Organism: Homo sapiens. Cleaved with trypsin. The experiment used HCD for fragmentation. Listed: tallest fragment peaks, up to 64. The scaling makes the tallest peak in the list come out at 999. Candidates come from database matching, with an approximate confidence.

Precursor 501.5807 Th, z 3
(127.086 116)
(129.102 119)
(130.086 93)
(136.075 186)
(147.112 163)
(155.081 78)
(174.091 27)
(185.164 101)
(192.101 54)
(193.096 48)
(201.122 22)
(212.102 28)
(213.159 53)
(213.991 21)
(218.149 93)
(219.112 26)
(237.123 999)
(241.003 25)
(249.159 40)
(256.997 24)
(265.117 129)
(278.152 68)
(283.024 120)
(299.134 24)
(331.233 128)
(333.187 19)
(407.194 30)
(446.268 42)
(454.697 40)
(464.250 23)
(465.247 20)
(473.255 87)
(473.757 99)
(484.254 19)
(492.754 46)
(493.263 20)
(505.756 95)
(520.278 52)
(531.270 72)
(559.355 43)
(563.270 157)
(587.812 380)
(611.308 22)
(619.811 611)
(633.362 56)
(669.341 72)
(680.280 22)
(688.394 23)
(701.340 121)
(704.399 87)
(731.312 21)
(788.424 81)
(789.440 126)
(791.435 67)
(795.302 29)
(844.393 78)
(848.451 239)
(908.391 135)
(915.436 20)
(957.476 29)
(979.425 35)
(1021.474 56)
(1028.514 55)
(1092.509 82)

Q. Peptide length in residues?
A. The peptide is 12 residues long.

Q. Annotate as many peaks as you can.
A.
  237.12 a2
  619.81 y10²⁺
  587.81 y10-CH4SO²⁺
  136.08 immonium Y
  147.11 y1
  563.27 y9²⁺
  265.12 b2
  331.23 y3
  701.34 y11²⁺
  129.10 y1-H2O
  473.76 y8-CH4SO²⁺
  505.76 y8²⁺
  130.09 y1-NH3
  218.15 y2
  531.27 y9-CH4SO²⁺
  669.34 y11-CH4SO²⁺
  201.12 y2-NH3

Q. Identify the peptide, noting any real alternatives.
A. TYLDM[Oxidation]NRFDLAK - 0.99

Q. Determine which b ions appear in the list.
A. b2.

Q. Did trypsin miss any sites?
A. 1: after R7.

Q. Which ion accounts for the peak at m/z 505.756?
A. m/z 505.756 is labelled y8²⁺, which refers to the last 8 residues (MNRFDLAK), charge 2+.